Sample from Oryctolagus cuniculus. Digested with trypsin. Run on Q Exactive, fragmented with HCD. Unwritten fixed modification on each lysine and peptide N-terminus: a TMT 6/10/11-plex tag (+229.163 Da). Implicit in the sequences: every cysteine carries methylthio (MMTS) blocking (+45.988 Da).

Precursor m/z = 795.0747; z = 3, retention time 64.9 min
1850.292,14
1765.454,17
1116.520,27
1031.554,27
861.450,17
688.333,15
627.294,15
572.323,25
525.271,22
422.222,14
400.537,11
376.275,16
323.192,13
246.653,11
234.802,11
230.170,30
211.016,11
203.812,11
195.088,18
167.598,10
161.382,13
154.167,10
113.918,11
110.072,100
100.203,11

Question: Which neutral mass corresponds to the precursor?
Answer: Neutral mass: 2382.202 Da; formula: (m/z − 1.00728) × 3.

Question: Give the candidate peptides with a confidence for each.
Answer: NLDSTTVAVHGEEIYCK (99%)

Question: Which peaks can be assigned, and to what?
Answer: immonium H 110.07; intact tag 230.17; y7+ 1116.52; b8+ 1031.55; b3+ 572.32; y2+ 525.27; int(HG) 195.09; b6+ 861.45; y1+ 376.28; y3+ 688.33; y8++ 627.29

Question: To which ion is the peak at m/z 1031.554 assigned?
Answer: m/z 1031.554 is due to b8+, that is, the first 8 residues (NLDSTTVA), charge 1+.

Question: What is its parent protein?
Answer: Cysteine and glycine-rich protein 1 (CSRP1, G1SZ00), residues 86 to 102.

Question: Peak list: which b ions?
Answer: b3, b6 and b8.

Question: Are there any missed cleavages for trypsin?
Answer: No site was missed.